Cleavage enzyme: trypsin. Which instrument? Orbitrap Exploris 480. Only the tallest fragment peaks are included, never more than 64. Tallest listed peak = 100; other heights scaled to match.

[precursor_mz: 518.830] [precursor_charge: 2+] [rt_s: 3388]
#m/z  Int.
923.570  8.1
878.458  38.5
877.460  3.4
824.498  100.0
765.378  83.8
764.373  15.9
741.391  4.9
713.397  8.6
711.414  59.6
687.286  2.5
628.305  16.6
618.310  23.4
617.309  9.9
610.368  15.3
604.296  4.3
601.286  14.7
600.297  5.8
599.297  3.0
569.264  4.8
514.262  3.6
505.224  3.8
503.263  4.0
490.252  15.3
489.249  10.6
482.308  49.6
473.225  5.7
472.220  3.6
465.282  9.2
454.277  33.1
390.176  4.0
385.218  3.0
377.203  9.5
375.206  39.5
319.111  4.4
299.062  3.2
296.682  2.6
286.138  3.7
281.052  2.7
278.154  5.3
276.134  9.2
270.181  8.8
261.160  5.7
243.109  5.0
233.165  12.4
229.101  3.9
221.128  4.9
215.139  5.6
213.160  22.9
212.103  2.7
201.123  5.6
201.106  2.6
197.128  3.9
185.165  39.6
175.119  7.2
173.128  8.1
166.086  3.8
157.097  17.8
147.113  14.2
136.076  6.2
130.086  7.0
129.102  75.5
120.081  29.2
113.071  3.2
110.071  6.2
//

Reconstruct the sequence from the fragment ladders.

The precursor is at m/z 518.830, its charge is 2+, and its neutral mass is 1035.645 Da.

y ions read from the C-terminal end; the starting point is water plus a proton (19.018):
y1 175.119: +156.101 = R
y? 482.308: +307.189 = residues not identified by this step
y? 610.368: +128.060 = Q
y? 711.414: +101.046 = T
y? 824.498: +113.084 = L/I
y? 923.570: +99.072 = V
From: last y ion; to: whole peptide (MH+); difference: 113.08 = L/I

Putting the steps together: LVLTQ{307.189}R. This is not a full sequence. Any L could be I.

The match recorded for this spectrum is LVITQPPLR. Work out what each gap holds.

PPL accounts for the 307.189 gap (calc. 307.190).
The peptide's calculated mass is 1035.644 Da.

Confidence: 0.99
Peaks accounted for: 175.119 y1 +R, 482.308 y4 +PPL, 610.368 y5 +Q, 711.414 y6 +T, 824.498 y7 +I, 923.570 y8 +V, 213.160 b2 +LV, 465.282 y4-NH3, 185.165 a2